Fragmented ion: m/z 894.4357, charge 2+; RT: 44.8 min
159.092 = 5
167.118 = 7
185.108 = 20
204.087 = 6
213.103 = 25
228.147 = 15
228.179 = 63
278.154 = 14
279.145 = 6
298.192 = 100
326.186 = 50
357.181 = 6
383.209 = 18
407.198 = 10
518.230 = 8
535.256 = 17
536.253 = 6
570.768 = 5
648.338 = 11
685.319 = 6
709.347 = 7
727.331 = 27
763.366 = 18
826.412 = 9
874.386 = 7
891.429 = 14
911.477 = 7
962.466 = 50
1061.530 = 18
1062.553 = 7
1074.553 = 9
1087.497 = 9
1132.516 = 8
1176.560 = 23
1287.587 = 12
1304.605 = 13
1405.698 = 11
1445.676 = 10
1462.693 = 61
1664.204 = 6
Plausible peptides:
1. (+26)-LWGTQDVAQDIQEMK 0.80
Measured neutral mass: 1786.857 Da
Annotation: 278.154 -> y2, 407.198 -> y3, 535.256 -> y4, 648.338 -> y5, 763.366 -> y6, 891.429 -> y7, 962.466 -> y8, 1061.530 -> y9, 1176.560 -> y10, 1304.605 -> y11, 1462.693 -> y13, 326.186 -> b2, 383.209 -> b3, 826.412 -> b7, 518.230 -> y4-NH3, 1287.587 -> y11-NH3, 1445.676 -> y13-NH3, 298.192 -> a2, 357.181 -> QDI internal, 159.092 -> imm(W)

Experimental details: This sample is of Equus caballus origin. Sample details: material: spermatozoa (semen pellet). The proteins underwent trypsin digestion. Recorded with HCD fragmentation (instrument: Q Exactive HF).